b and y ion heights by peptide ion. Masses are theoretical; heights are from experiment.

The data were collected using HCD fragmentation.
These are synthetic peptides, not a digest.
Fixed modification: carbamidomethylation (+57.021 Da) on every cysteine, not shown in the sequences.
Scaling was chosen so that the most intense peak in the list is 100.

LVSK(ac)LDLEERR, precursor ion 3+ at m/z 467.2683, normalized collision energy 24
-----
213.160 [7] = b2
331.220 [1] = y2
351.698 [3] = y5^2
465.754 [4] = y7^2
550.807 [3] = y8^2
594.323 [100] = y9^2
643.857 [17] = y10^2
-----

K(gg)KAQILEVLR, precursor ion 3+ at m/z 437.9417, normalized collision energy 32
-----
175.119 [15] = y1
285.672 [1] = b4^2
288.203 [10] = y2
315.203 [2] = y5^2
342.214 [4] = b5^2
371.240 [3] = b2
387.271 [29] = y3
442.277 [2] = b3
516.314 [100] = y4
535.340 [6] = y9^2
570.336 [15] = b4
629.398 [61] = y5
683.420 [14] = b5
742.482 [11] = y6
870.541 [4] = y7
941.578 [15] = y8
1069.673 [3] = y9
-----

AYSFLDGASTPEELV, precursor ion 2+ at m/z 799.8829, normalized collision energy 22
-----
118.086 [7] = y1
231.170 [44] = y2
235.108 [8] = b2
322.140 [12] = b3
586.308 [100] = y5
687.356 [37] = y6
697.319 [27] = b6
774.388 [11] = y7
825.378 [42] = b8
902.447 [16] = y9
912.410 [21] = b9
1013.457 [30] = b10
1017.474 [17] = y10
1130.558 [8] = y11
1239.553 [8] = b12
1368.595 [61] = b13
-----

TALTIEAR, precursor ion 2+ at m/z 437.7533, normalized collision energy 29
-----
173.092 [63] = b2
175.119 [9] = y1
246.156 [26] = y2
286.176 [8] = b3
295.169 [2] = y5^2
351.711 [1] = y6^2
375.199 [17] = y3
387.224 [3] = b4
488.283 [40] = y4
589.330 [100] = y5
702.414 [91] = y6
773.452 [10] = y7
-----

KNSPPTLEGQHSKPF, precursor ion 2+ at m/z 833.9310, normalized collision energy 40
-----
166.086 [2] = y1
243.145 [17] = b2
263.139 [100] = y2
330.177 [16] = b3
391.234 [12] = y3
427.230 [2] = b4
465.227 [2] = y8^2
478.266 [6] = y4
595.302 [5] = b11^2
615.325 [5] = y5
620.820 [1] = y11^2
625.330 [4] = b6
669.346 [3] = y12^2
738.414 [2] = b7
800.405 [3] = y7
867.457 [2] = b8
924.479 [1] = b9
929.448 [6] = y8
1042.532 [1] = y9
1052.537 [4] = b10
1143.579 [2] = y10
1240.632 [4] = y11
1276.628 [1] = b12
1337.685 [2] = y12
-----

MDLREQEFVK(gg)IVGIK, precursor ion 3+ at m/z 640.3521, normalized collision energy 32
-----
147.113 [39] = y1
247.075 [17] = b2
260.197 [9] = y2
317.218 [49] = y3
386.258 [10] = y6^2
387.184 [9] = b6^2
416.287 [46] = y4
435.792 [13] = y7^2
451.705 [21] = b7^2
509.326 [12] = y8^2
516.260 [7] = b4
525.240 [8] = b8^2
529.371 [50] = y5
645.302 [6] = b5
695.843 [4] = b10^2
752.385 [3] = b11^2
771.509 [100] = y6
773.361 [30] = b6
780.449 [12] = y12^2
836.991 [33] = y13^2
870.577 [52] = y7
894.504 [77] = y14^2
902.404 [86] = b7
1017.646 [20] = y8
1049.472 [55] = b8
1146.688 [5] = y9
1148.541 [38] = b9
-----

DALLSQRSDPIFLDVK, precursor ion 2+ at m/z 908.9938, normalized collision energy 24
-----
147.113 [22] = y1
246.181 [67] = y2
300.155 [11] = b3
361.208 [11] = y3
621.361 [22] = y5
786.407 [33] = b14^2
831.497 [89] = y7
851.480 [56] = y15^2
986.490 [100] = b9
1196.627 [22] = b11
1343.695 [11] = b12
1456.779 [11] = b13
1571.806 [78] = b14
1670.875 [22] = b15
-----

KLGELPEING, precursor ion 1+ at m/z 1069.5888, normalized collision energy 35
-----
190.082 [7] = y2
242.186 [11] = b2
299.208 [6] = b3
303.166 [21] = y3
428.250 [20] = b4
529.262 [100] = y5
541.334 [99] = b5
638.387 [8] = b6
642.346 [20] = y6
767.430 [39] = b7
880.514 [29] = b8
994.557 [10] = b9
-----